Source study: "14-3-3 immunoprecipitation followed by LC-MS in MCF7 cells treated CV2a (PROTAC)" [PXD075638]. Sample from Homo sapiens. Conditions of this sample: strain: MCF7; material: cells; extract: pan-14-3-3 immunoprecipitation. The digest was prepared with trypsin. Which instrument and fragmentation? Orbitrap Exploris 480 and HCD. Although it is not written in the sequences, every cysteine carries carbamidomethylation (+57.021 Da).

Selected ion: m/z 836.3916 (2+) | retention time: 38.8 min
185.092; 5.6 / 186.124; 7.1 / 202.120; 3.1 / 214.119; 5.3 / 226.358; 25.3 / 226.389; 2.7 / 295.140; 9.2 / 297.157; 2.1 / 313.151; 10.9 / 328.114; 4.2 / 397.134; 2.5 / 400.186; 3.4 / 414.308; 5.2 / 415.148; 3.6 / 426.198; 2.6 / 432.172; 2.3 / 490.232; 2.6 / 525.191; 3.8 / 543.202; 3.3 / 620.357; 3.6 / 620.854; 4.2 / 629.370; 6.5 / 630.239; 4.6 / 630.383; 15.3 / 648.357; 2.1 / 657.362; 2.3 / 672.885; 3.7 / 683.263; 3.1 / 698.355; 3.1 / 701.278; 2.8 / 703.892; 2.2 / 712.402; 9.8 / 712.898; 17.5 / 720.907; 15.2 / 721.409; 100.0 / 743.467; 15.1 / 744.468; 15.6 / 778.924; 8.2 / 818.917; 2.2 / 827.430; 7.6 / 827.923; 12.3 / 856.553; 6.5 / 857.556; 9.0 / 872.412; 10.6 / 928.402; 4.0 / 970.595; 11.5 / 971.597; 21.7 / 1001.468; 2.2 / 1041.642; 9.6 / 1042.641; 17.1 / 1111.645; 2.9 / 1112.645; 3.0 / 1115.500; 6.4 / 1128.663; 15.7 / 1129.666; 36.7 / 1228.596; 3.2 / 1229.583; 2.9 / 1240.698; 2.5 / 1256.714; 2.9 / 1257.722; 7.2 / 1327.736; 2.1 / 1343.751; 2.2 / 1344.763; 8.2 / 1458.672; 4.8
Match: NVTELNEPLS[Formyl]NEER
Conf.: 35%
Also possible: none close
Peak assignments: a2 at 186.12 | b2 at 214.12 | b3-H2O at 297.16 | b4-H2O at 426.20 | y7 at 872.41 | y9 at 1115.50 | y12 at 1458.67